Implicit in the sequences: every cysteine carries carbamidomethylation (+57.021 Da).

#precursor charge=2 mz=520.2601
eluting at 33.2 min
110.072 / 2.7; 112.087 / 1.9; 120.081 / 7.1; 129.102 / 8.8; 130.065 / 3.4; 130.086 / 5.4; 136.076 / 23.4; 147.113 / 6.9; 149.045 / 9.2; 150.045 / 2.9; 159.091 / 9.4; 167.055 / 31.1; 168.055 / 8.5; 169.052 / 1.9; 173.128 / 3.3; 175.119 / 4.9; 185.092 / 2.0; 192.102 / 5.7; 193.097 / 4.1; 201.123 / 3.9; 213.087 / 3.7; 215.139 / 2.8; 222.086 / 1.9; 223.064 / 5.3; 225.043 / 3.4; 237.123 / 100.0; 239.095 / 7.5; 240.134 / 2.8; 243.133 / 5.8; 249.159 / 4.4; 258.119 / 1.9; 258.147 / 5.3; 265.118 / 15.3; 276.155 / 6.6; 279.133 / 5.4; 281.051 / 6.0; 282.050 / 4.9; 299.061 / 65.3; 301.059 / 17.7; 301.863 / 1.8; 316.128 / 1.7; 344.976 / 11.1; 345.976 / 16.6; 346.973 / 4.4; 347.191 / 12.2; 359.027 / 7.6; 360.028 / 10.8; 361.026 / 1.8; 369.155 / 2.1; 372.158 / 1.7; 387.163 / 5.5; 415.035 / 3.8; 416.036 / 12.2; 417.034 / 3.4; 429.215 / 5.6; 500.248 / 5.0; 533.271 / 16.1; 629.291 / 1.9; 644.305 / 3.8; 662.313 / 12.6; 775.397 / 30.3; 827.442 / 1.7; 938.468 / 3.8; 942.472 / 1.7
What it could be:
1. TYLEWAEK, 0.99
Modifications: none | Elemental formula: C49H70N10O15 | Calculated mass: 1038.5022 Da | Error: +3.3 ppm | Bond coverage: 7 of 7 | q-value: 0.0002 | Residues the ladder does not order: none
Peaks accounted for:
129.102 → y1-H2O
130.086 → y1-NH3
136.076 → imm(Y)
147.113 → y1
159.091 → imm(W)
215.139 → internal-LE-CO
237.123 → a2
243.133 → internal-LE
258.147 → y2-H2O
265.118 → b2
276.155 → y2
316.128 → internal-EW
347.191 → y3
369.155 → internal-EWA-H2O
387.163 → internal-EWA
429.215 → internal-LEW
500.248 → internal-LEWA
533.271 → y4
644.305 → y5-H2O
662.313 → y5
775.397 → y6
938.468 → y7

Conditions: Proteolytic enzyme: trypsin. The measurements used Q Exactive as the mass spectrometer and HCD for fragmentation.